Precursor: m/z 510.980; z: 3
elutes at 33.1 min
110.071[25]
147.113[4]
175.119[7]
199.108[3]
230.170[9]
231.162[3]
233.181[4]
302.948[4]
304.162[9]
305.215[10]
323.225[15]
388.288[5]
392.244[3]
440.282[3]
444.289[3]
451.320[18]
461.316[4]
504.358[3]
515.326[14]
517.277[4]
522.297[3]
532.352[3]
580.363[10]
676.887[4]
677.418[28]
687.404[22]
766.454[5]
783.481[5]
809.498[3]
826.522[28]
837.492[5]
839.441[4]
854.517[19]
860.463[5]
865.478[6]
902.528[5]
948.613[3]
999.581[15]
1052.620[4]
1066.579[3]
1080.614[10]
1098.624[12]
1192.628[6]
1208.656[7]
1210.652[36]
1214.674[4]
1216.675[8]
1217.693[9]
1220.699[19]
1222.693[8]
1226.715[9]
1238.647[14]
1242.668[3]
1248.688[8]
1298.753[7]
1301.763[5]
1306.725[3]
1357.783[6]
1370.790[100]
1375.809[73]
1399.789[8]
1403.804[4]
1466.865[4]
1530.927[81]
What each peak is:
| m/z | ion |
|---|---|
| 451.320 | y1 +K[TMTpro] |
| 580.363 | y2 +E |
| 677.418 | y3 +P |
| 902.528 | y6 +PGA |
| 999.581 | y7 +P |
| 461.316 | b1 +[TMTpro]-R |
| 231.162 | b1^2+ |
| 532.352 | b2 +A |
| 783.481 | b5 +PPG |
| 392.244 | b5^2+ |
| 854.517 | b6 +A |
| 1080.614 | b8 +PE |
| 515.326 | b2-NH3 |
| 766.454 | b5-NH3 |
| 837.492 | b6-NH3 |
| 504.358 | a2 |
| 826.522 | a6 |
| 1052.620 | a8 |
| 1530.927 | precursor |
| 305.215 | cleaved tag |
Putative peptide: [TMTpro]-RAPPGAPEK[TMTpro]
Match probability: 0.99
Modifications: a TMTpro tag on the N-terminus and a TMTpro tag on K9
Theoretical neutral mass: 1529.9175 Da
Bond coverage: 7 of 8
Protein: Synaptophysin (Syp, P07825)
Measured neutral mass: 1529.918 Da
Cleavage: one end was not made by the enzyme
Residues whose order the peaks leave open: P4-G5

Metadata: Source species: Rattus norvegicus. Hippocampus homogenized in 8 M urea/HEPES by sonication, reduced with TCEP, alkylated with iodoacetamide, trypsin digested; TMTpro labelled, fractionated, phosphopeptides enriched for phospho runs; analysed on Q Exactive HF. Conditions of this sample: material: hippocampus; time: young adult (8 weeks old at start); tmt mix: ethanol gavage and water gavage rats; fraction: 4. Peptides were produced with trypsin as the protease. Instrument: Q Exactive HF.